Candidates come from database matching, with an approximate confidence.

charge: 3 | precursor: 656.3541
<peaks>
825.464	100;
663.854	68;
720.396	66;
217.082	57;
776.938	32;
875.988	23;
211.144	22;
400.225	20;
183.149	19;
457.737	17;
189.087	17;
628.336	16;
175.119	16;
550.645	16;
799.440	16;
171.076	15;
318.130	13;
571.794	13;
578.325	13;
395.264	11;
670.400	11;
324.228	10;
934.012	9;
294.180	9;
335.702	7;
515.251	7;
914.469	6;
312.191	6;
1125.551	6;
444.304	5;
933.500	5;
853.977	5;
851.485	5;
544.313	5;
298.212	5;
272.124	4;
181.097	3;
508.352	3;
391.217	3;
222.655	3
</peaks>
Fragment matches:
ion	m/z
y1 +R	175.12
y3 +IR	444.30
y3^2	222.66
y5 +PE	670.40
y5^2	335.70
y6 +E	799.44
y6^2	400.23
y7 +D	914.47
y7^2	457.74
y8^2 +D	515.25
y9^2 +L	571.79
y10^2 +I	628.34
y11^2 +A	663.85
y12^2 +I	720.40
y13^2 +L	776.94
y14^3 +P	550.65
y15^2 +T	875.99
y16^2 +D	933.50
b2 +TD	217.08
b3 +T	318.13
b8	825.46
y6-H2O^2	391.22
y9-NH3	1125.55
a2	189.09
internal-PL-CO	183.15
internal-PL	211.14
internal-TPL-H2O	294.18
internal-LIA	298.21
internal-TPL	312.19
internal-PLI	324.23
internal-PLIA	395.26
internal-PLIAI	508.35
Best hit: TDTPLIAILDDEPEIRR
Reliability: high
Runners-up: none close
Molecular formula: C85H143N23O30 | Mass error: +1.7 ppm | Matched intensity: 91% | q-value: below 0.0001 | From protein: Two component transcriptional regulator, winged helix family (Pden_0046, A1AY19) | Precursor neutral mass: 1966.040 Da | Residues whose order the peaks leave open: P13-E14, I15-R16

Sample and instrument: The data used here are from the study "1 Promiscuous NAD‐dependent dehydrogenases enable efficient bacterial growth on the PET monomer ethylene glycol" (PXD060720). Sample: Paracoccus denitrificans SD1. Experimental condition: material: cells. The digestion used trypsin. Spectra from Orbitrap Exploris 480, fragmentation method HCD.